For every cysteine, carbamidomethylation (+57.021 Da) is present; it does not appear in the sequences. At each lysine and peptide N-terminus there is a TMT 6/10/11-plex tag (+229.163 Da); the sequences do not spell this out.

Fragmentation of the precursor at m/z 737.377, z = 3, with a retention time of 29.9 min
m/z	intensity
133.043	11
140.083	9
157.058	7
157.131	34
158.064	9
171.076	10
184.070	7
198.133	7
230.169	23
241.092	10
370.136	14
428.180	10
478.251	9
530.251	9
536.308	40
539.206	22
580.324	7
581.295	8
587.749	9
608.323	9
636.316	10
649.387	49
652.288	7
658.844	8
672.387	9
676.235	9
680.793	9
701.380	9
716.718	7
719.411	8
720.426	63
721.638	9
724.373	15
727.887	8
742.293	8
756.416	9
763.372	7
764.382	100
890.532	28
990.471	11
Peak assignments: 536.308 y2, 649.387 y3, 720.426 y4, 890.532 y6, 478.251 b2, 636.316 b4, 764.382 b5, 990.471 b7, 608.323 a4, 133.043 immonium C(cam), 230.169 whole tag
Sequence: TM[Oxidation]TGQPENSEGIALCK - 99%
Modified residues: oxidation on M2 | Calculated monoisotopic mass: 2209.1124 Da | Bond coverage: 8 of 15 | Protein match: Uncharacterized protein (HaLaN_13706, A0A699ZMS7) | Residues the ladder does not order: T1-M2, T3-G4, P6-E7, N8-E10, G11-I12, C15-K16

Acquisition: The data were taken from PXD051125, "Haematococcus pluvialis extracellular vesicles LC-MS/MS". Sample conditions: organism: Haematococcus pluvialis; material: extracellular vesicles from culture medium; treatment: high light (350 µmol/m2/s) and sodium acetate (45 mM) stress; extract: exosome protein extraction kit, tryptic peptides; method: TMT labelling, HPLC fractionation, LC-MS/MS. enzyme=trypsin.